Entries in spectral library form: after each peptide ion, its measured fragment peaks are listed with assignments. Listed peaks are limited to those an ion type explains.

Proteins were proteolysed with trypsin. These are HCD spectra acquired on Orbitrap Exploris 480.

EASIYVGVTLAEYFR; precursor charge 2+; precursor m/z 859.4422
• 120.081 <0.93> imm(F)
• 136.076 <0.24> imm(Y)
• 173.092 <0.12> a(2)
• 175.119 <0.26> y(1)
• 270.108 <0.28> b(3)-H2O
• 288.118 <0.16> b(3)
• 383.193 <0.18> b(4)-H2O
• 685.332 <0.11> y(5)
• 899.464 <0.38> y(7)
• 998.532 <0.14> y(8)
• 1055.552 <1.00> y(9)
• 1154.619 <0.52> y(10)
• 1317.683 <0.54> y(11)
Certainty: near certain, 99%

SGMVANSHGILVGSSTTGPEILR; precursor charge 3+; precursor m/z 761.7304
• 129.102 <0.05> internal VG-CO
• 145.061 <0.12> b(2)
• 157.097 <0.06> internal VG
• 175.120 <0.22> y(1)
• 185.165 <0.08> internal LV-CO
• 213.160 <0.06> internal LV
• 227.103 <0.05> internal PE
• 276.101 <0.43> b(3)
• 288.203 <0.10> y(2)
• 314.194 <0.15> y(5) 2+
• 375.169 <0.12> b(4)
• 401.287 <0.11> y(3)
• 434.750 <0.05> y(8)-H2O 2+
• 477.727 <0.07> b(10) 2+
• 530.330 <0.05> y(4)
• 534.271 <0.06> b(11) 2+
• 627.383 <0.53> y(5)
• 684.404 <1.00> y(6)
• 784.346 <0.06> b(8)
• 785.453 <0.76> y(7)
• 841.363 <0.20> b(9)
• 886.499 <0.44> y(8)
• 926.451 <0.12> a(10)
• 954.446 <0.59> b(10)
• 955.013 <0.07> y(19) 2+
• 973.532 <0.31> y(9)
• 1004.541 <0.07> y(20) 2+
• 1039.534 <0.05> a(11)
• 1060.559 <0.22> y(10)
• 1067.531 <0.58> b(11)
• 1099.579 <0.11> y(11)-H2O
• 1117.585 <0.91> y(11)
• 1166.600 <0.21> b(12)
• 1216.653 <0.19> y(12)
• 1223.631 <0.10> b(13)
• 1329.738 <0.12> y(13)
• 1499.843 <0.09> y(15)
Certainty: near certain, 99%

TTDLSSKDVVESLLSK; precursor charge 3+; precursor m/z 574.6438
• 129.102 <0.78> y(1)-H2O
• 130.086 <1.00> y(1)-NH3
• 147.113 <0.34> y(1)
• 173.129 <0.08> internal LS-CO
• 175.107 <0.77> a(2)
• 185.092 <0.24> b(2)-H2O
• 189.088 <0.05> internal TD-CO
• 201.123 <0.43> internal LS
• 203.103 <0.42> b(2)
• 216.134 <0.27> y(2)-H2O
• 217.082 <0.12> internal TD
• 229.118 <0.26> internal DL
• 234.145 <0.74> y(2)
• 298.140 <0.08> internal DLS-H2O
• 300.119 <0.23> b(3)-H2O
• 312.157 <0.07> internal TDL-H2O
• 316.149 <0.10> internal DLS
• 318.130 <0.22> b(3)
• 330.166 <0.09> internal TDL
• 347.229 <0.31> y(3)
• 418.193 <0.10> internal SSKD
• 460.314 <0.09> y(4)
• 547.345 <0.28> y(5)
• 559.331 <0.13> y(10) 2+
• 602.843 <0.07> y(11) 2+
• 646.365 <0.26> y(12) 2+
• 658.372 <0.10> y(6)-H2O
• 676.387 <0.49> y(6)
• 702.900 <0.21> y(13) 2+
• 751.413 <0.09> y(14)-H2O 2+
• 751.905 <0.09> y(14)-NH3 2+
• 760.413 <0.44> y(14) 2+
• 775.457 <0.39> y(7)
• 810.940 <0.16> y(15) 2+
• 848.395 <0.20> b(8)
• 874.526 <0.15> y(8)
• 947.470 <0.14> b(9)
• 989.550 <0.41> y(9)
• 1117.646 <0.09> y(10)
• 1204.676 <0.10> y(11)
• 1291.712 <0.09> y(12)
Certainty: near certain, 99%

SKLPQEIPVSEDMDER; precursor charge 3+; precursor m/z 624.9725
• 158.092 <0.16> y(1)-NH3
• 175.118 <0.42> y(1)
• 216.134 <0.17> b(2)
• 304.162 <0.53> y(2)
• 355.159 <0.26> internal PQE
• 468.245 <0.26> internal LPQE
• 539.226 <0.16> y(9) 2+
• 550.226 <0.26> y(4)
• 665.249 <0.29> y(5)
• 683.371 <0.42> b(6)
• 794.292 <0.16> y(6)
• 796.456 <0.36> b(7)
• 881.330 <1.00> y(7)
• 1077.452 <0.71> y(9)
Certainty: near certain, 99%